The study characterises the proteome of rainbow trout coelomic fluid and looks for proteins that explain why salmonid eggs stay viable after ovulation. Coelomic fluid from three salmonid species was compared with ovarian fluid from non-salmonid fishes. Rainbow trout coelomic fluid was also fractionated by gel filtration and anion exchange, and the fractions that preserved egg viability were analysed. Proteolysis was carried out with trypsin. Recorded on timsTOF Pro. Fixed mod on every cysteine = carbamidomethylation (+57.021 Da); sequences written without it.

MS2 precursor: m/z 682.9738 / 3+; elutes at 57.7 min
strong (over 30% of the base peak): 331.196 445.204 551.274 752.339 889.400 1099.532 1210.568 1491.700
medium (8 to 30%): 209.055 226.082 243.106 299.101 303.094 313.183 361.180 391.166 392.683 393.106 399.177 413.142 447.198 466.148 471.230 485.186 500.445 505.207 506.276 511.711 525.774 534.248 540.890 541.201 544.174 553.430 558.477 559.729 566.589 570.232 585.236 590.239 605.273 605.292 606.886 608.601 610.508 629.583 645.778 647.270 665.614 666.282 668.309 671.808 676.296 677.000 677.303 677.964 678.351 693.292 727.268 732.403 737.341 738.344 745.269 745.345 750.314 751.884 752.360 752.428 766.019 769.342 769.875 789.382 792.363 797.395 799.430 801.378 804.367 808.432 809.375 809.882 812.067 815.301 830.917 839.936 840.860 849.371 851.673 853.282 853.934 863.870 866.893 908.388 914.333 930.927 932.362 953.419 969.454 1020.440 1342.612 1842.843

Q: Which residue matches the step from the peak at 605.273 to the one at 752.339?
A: The gap comes to 147.066. The residue that fits is phenylalanine (F), residue mass 147.068.

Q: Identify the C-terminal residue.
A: Lysine, written K.

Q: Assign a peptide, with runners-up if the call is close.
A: WENQFDQPLHFNCPSK
Chance of being right: 0.99
Could also be: none

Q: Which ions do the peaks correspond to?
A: 331.196 is y3, 605.273 is y5, 752.339 is y6, 889.400 is y7, 445.204 is y7^2, 1099.532 is y9, 1342.612 is y11, 671.808 is y11^2, 745.345 is y12^2, 809.375 is y13^2, 930.927 is y15^2, 313.183 is y3-H2O, 1210.568 is y10-NH3, 605.292 is y10-H2O^2, 1842.843 is y15-H2O, 413.142 is b3-NH3, 541.201 is b4-NH3, 677.303 is precursor-NH3^3, 399.177 is int HFN, 769.342 is int PLHFNC, 809.882 is y13^2 isotope

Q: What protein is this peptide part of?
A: Hemagglutinin/amebocyte aggregation factor (HAAF, B5XDB4, Salmo salar), residues 72 to 87 (not unique: other genes encoding it, 3).

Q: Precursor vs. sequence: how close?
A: Since the calculated m/z is 682.9757, the error works out to -2.8 ppm.

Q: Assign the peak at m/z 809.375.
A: That peak, m/z 809.375, is y13^2: the last 13 residues (QFDQPLHFNCPSK), charge 2+.